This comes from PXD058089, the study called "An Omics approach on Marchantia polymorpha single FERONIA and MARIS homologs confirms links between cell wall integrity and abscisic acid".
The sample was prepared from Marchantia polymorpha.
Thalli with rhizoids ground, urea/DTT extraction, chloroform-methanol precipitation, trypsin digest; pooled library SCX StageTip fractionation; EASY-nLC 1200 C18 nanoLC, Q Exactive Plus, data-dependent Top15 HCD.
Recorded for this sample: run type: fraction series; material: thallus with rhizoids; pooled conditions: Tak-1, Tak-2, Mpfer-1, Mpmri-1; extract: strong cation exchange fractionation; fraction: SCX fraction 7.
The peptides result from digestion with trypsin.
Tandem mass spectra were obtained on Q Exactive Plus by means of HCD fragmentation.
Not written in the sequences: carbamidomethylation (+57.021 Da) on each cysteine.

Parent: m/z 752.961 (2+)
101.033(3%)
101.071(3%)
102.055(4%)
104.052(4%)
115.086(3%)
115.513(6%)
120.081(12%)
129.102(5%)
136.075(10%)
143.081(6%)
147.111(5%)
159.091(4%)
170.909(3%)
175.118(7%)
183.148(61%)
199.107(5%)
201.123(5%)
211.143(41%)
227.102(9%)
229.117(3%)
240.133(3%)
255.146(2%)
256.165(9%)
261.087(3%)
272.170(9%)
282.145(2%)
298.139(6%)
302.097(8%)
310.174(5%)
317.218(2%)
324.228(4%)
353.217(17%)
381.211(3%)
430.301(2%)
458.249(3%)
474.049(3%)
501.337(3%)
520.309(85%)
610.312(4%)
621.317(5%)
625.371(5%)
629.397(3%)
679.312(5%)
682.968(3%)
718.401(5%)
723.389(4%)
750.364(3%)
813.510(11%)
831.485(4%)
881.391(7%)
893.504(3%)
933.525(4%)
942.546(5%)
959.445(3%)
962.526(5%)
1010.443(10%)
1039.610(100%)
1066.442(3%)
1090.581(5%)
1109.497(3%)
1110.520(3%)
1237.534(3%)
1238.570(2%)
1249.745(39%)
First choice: AAIPIPEALQALGLK 0.99
Elemental formula: C70H121N17O19; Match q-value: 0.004; Neutral mass: 1503.907 Da; Specificity: one end was not made by the enzyme
Marked peaks: immonium Q (101.071), immonium E (102.055), a2+ (115.086), y1-H2O+ (129.102), b2+ (143.081), y1+ (147.111), internal-IP-CO (183.148), internal-PE-CO (199.107), internal-IP (211.143), internal-PE (227.102), b3+ (256.165), internal-PEA (298.139), y3+ (317.218), internal-IPI (324.228), b4+ (353.217), y4+ (430.301), y5+ (501.337), y10++ (520.309), y12++ (625.371), y6+ (629.397), y8+ (813.510), y10+ (1039.610), y12+ (1249.745)